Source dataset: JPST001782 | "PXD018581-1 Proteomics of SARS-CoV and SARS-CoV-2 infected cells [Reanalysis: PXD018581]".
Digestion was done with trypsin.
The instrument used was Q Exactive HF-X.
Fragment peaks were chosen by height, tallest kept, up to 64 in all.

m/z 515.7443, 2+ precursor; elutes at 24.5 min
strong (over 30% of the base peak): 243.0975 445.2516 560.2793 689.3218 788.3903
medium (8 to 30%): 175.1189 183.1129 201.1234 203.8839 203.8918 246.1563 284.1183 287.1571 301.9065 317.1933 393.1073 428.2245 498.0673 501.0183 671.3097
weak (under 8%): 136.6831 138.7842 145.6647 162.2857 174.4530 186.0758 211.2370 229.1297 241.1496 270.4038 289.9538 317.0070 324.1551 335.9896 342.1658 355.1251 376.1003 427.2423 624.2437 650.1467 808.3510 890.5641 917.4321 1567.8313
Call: [Acetyl]-AEVEDQAAR (confident)
Modified residues: acetylation on the N-terminus
Calculated mass: 1029.4727 Da
Matched intensity: 61%
Backbone bonds with an ion: 8 of 8
Precursor neutral mass: 1029.474 Da
Order taken from the database: none
Fragment annotation: [(175.12, "y1"), (246.16, "y2"), (317.19, "y3"), (445.25, "y4"), (560.28, "y5"), (689.32, "y6"), (788.39, "y7"), (917.43, "y8"), (243.10, "b2"), (342.17, "b3"), (229.13, "y2-NH3"), (427.24, "y4-H2O"), (428.22, "y4-NH3"), (671.31, "y6-H2O"), (324.16, "b3-H2O")]